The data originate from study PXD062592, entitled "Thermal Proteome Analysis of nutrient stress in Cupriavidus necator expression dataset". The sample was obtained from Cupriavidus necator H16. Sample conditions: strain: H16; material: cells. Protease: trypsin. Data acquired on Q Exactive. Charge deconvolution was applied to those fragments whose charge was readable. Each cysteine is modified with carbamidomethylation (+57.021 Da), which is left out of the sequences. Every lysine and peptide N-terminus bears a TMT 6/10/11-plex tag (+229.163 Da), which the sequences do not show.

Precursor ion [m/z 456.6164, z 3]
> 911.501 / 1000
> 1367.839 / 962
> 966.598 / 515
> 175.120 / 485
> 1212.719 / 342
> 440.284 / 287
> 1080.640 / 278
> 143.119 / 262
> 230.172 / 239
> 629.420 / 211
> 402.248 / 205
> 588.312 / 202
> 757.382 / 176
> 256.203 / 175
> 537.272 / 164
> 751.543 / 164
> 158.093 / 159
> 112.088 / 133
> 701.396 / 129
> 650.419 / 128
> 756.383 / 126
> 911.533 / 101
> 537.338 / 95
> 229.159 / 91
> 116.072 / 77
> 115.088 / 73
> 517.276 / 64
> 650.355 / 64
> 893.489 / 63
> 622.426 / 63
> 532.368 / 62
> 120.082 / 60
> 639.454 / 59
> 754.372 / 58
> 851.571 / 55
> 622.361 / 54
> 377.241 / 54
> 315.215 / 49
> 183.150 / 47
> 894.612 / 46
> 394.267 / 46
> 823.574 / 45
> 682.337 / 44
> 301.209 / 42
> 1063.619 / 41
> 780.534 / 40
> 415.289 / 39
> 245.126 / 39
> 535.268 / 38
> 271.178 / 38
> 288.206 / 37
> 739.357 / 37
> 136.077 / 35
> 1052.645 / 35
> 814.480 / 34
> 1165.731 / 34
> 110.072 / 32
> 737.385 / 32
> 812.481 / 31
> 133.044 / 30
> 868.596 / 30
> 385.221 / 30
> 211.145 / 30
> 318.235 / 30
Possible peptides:
1. ARPLLADNLR (prob. 65%)
2. ARPILADNLR (prob. 35%)
Mass alone cannot separate the I and L versions.
What each peak is (best match): precursor (1367.839) | b(7) (966.598) | y(1) (175.120) | b(2)-NH3 (440.284) | b(8) (1080.640) | intact tag (230.172) | y(3) (402.248) | y(5) (588.312) | y(1)-NH3 (158.093) | imm. R-NH3 (112.088) | y(6) (701.396) | b(4)-NH3 (650.419) | y(8) (911.533) | b(3)-NH3 (537.338) | b(2)^2 (229.159) | y(4) (517.276) | b(6) (851.571) | a(6) (823.574) | b(1) (301.209) | b(8)-NH3 (1063.619) | b(5) (780.534) | y(2)-NH3 (271.178) | y(2) (288.206) | a(8) (1052.645) | y(7) (814.480) | y(3)-NH3 (385.221)